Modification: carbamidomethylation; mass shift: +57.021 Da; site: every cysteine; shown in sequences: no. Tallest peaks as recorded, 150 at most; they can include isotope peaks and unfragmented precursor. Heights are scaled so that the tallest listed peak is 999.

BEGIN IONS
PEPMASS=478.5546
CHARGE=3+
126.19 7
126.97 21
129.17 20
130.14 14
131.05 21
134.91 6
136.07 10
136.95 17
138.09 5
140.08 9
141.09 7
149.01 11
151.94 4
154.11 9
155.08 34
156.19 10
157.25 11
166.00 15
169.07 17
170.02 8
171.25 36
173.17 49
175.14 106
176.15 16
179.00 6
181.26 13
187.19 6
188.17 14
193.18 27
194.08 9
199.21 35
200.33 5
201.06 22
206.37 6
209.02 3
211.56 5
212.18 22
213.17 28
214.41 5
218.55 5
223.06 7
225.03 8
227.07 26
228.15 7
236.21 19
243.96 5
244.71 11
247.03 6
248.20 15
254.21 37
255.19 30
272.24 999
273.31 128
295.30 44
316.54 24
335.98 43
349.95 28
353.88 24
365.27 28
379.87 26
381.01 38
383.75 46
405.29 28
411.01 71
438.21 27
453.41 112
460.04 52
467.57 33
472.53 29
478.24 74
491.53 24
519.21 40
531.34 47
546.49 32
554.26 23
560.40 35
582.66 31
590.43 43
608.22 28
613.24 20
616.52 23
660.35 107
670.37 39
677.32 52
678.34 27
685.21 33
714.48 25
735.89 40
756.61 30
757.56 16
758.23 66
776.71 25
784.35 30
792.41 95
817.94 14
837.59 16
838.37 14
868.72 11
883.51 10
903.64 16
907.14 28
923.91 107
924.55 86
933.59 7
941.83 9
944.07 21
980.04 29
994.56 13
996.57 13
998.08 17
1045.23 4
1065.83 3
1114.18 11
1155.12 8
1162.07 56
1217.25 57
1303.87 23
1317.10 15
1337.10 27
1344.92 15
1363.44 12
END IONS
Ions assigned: 175.14 [y1 +R]; 272.24 [y2 or b2]
Putative peptide: RDEELSSEESPR 0.85
Modified residues: none | Elemental formula: C56H92N18O26 | Share of listed intensity explained: 26% | Bonds covered: 1 of 11 | Protein: Chromatin-remodeling ATPase INO80 (INO80, Q9ULG1) | Location: 231-242 | Protein's organism: Homo sapiens | Precursor neutral mass: 1432.642 Da

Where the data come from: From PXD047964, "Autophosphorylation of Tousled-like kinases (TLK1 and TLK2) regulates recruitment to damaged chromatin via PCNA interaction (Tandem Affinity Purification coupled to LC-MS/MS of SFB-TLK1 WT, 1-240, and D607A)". The sample was sourced from Homo sapiens. Sample details: strain: HEK293T; material: cells; treatment: tandem affinity purification with SFB-TLK1 bait; extract: streptavidin and S-protein affinity purified complexes. The peptides result from digestion with trypsin. The mass spectrometer was Orbitrap Fusion Lumos. Low-resolution MS/MS; allow 0.5 m/z on fragment masses.